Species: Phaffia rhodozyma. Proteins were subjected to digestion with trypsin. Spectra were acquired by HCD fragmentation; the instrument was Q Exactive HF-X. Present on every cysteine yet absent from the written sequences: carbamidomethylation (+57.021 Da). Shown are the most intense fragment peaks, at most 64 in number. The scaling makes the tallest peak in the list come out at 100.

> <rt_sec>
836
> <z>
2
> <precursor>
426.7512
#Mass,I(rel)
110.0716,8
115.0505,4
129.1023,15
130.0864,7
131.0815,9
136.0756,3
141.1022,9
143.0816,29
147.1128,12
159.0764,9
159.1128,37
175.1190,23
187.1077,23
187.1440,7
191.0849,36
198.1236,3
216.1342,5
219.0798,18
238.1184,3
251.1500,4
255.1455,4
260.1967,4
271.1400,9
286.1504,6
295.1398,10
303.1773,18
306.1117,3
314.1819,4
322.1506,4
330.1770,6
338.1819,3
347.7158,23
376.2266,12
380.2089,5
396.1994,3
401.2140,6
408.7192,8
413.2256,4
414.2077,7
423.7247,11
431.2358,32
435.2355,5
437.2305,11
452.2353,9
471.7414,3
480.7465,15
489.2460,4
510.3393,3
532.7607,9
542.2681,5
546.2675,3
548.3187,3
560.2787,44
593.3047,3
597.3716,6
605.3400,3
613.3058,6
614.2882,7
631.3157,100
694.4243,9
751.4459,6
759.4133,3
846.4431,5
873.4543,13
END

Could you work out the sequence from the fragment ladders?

With m/z 426.7512 and charge 2+, the precursor has a neutral mass of 851.488 Da.

y ladder (C-terminus first), start = water + proton (19.018):
y1 147.1128: +128.0950 = K
y2 260.1967: +113.0839 = L/I
y4 510.3393: +250.1426 = a gap that fits H + L/I (order open)
y5 597.3716: +87.0323 = S
y6 694.4243: +97.0527 = P
y7 751.4459: +57.0216 = G
What is left from the last y ion to MH+: 101.05 = T

The b-ion series, read from the N-terminus, with a start of 1.007 (one proton):
b2 159.0764: +158.0691 = a gap that fits A + S, or G + T (order open)
b 593.3047: +434.2283 = a gap that this step does not resolve
The gap from the last b ion to the whole peptide (MH+, less water) is 241.18, which corresponds to a gap that fits K + L/I (order open)

Together the steps give TGPS[250.1426 Da]LK, with each open stretch written as its mass. Each L may be isoleucine.

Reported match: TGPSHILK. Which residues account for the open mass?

250.1426 Da is HI, whose residues add up to 250.143.
The peptide's calculated mass is 851.487 Da.

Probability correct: 99%
Peak identities: imm(H) (110.0716), y1-H2O (129.1023), y1-NH3 (130.0864), a2 (131.0815), y1 (147.1128), b2 (159.0764), b3-H2O (238.1184), y2 (260.1967), y6^2+ (347.7158), y7^2+ (376.2266), y4 (510.3393), b6 (593.3047), y5 (597.3716), y6 (694.4243), y7 (751.4459)